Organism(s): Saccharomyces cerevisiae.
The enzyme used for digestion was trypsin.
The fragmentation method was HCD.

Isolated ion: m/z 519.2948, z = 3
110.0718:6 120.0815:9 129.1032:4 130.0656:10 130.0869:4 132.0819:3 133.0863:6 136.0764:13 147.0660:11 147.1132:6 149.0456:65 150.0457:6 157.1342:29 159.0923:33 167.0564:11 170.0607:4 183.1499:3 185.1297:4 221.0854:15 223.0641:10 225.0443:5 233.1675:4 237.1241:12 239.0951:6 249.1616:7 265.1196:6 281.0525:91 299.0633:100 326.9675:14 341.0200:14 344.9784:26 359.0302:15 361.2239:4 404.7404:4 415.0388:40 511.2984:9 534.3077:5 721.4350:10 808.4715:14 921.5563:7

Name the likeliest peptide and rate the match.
{"AIWTYISPIHVQK": "99%"}

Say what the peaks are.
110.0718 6 immonium H
120.0815 9 unassigned
129.1032 4 y1-H2O
130.0656 10 unassigned
130.0869 4 y1-NH3
132.0819 3 unassigned
133.0863 6 unassigned
136.0764 13 immonium Y
147.0660 11 unassigned
147.1132 6 y1
149.0456 65 unassigned
150.0457 6 unassigned
157.1342 29 a2
159.0923 33 immonium W
167.0564 11 unassigned
170.0607 4 unassigned
183.1499 3 unassigned
185.1297 4 b2
221.0854 15 unassigned
223.0641 10 unassigned
225.0443 5 unassigned
233.1675 4 unassigned
237.1241 12 unassigned
239.0951 6 unassigned
249.1616 7 unassigned
265.1196 6 unassigned
281.0525 91 unassigned
299.0633 100 unassigned
326.9675 14 unassigned
341.0200 14 unassigned
344.9784 26 unassigned
359.0302 15 unassigned
361.2239 4 y6^2
404.7404 4 y7^2
415.0388 40 unassigned
511.2984 9 y4
534.3077 5 y9-NH3^2
721.4350 10 y6
808.4715 14 y7
921.5563 7 y8

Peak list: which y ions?
y1, y4, y6, y7 and y8.

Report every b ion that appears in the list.
b2.

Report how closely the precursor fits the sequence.
The theoretical m/z is 519.2926, which gives an error of +4.3 ppm.

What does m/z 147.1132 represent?
The m/z 147.1132 peak is y1, meaning the last residue (K), charge 1+.